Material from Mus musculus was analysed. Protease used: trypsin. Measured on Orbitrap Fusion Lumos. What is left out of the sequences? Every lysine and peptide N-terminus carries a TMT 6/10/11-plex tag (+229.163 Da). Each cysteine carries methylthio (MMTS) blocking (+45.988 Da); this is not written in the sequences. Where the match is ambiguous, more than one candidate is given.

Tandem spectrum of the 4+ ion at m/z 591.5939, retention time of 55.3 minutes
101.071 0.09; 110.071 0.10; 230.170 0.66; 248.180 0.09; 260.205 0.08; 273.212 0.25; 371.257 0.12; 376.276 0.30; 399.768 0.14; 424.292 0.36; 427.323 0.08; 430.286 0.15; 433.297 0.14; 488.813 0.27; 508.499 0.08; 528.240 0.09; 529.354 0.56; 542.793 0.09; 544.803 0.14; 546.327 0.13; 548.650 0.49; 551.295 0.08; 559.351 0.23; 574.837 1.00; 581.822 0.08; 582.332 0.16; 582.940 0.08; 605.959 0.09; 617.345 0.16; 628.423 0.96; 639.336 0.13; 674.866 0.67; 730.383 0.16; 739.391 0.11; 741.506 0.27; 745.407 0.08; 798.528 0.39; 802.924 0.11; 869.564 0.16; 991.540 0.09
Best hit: VTVVLGAQW[Dioxidation]GDEGKGK
P(correct): 0.90
PTMs: dioxidation on W9 | Chemical formula: C97[13C]12H178N23[15N]3O31 | Error: -0.0 ppm | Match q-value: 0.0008 | Order taken from the database: V1-T2, Q8-W9, G13-K14
Peak labels:
101.071 0.09 [Imm-Q]; 110.071 0.10 [?]; 230.170 0.66 [cleaved tag]; 248.180 0.09 [?]; 260.205 0.08 [?]; 273.212 0.25 [?]; 371.257 0.12 [?]; 376.276 0.30 [y1]; 399.768 0.14 [?]; 424.292 0.36 [y4++]; 427.323 0.08 [?]; 430.286 0.15 [b2]; 433.297 0.14 [y2]; 488.813 0.27 [y5++]; 508.499 0.08 [?]; 528.240 0.09 [?]; 529.354 0.56 [b3]; 542.793 0.09 [?]; 544.803 0.14 [?]; 546.327 0.13 [y6++]; 548.650 0.49 [?]; 551.295 0.08 [?]; 559.351 0.23 [?]; 574.837 1.00 [y7++]; 581.822 0.08 [?]; 582.332 0.16 [?]; 582.940 0.08 [?]; 605.959 0.09 [?]; 617.345 0.16 [?]; 628.423 0.96 [b4]; 639.336 0.13 [?]; 674.866 0.67 [y8-H2O++]; 730.383 0.16 [?]; 739.391 0.11 [y9-NH3++]; 741.506 0.27 [b5]; 745.407 0.08 [?]; 798.528 0.39 [b6]; 802.924 0.11 [y11-H2O++]; 869.564 0.16 [b7]; 991.540 0.09 [?]